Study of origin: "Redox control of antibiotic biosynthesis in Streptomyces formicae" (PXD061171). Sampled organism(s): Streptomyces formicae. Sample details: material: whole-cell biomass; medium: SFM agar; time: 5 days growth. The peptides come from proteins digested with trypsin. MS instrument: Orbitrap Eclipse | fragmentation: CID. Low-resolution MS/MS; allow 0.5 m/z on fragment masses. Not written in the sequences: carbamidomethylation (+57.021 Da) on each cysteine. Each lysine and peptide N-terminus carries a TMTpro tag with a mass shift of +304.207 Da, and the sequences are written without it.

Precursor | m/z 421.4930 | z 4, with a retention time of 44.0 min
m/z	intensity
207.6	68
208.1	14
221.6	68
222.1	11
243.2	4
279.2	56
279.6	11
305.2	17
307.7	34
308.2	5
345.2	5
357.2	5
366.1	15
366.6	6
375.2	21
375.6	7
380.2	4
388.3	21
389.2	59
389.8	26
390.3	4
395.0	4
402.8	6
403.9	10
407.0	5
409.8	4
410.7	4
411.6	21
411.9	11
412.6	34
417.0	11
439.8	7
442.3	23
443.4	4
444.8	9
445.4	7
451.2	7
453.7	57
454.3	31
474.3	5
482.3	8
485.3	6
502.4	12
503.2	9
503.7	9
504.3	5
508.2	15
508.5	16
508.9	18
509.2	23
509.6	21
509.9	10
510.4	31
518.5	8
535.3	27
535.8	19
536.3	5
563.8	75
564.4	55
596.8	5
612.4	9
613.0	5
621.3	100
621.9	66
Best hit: HDGYEGLRK (99%)
Modified residues: only the fixed ones
Bonds covered: 5 of 8
Protein match: NADH-quinone oxidoreductase subunit F (KY5_4712, A0A291QD61)
Location: 39-47
Order not shown by the fragments: Y4-G6, L7-R8
Peak identities:
mz,ion
221.6,b(1)++
279.2,b(2)++
307.7,b(3)++
389.2,y(4)++ or b(4)++
442.3,b(1)+
443.4,b(1)+ isotope
444.8,b(5)-H2O++ or y(5)-H2O++
451.2,y(1)+
453.7,b(5)++ or y(5)++
482.3,b(6)++
535.3,y(6)++
563.8,y(7)++
621.3,y(8)++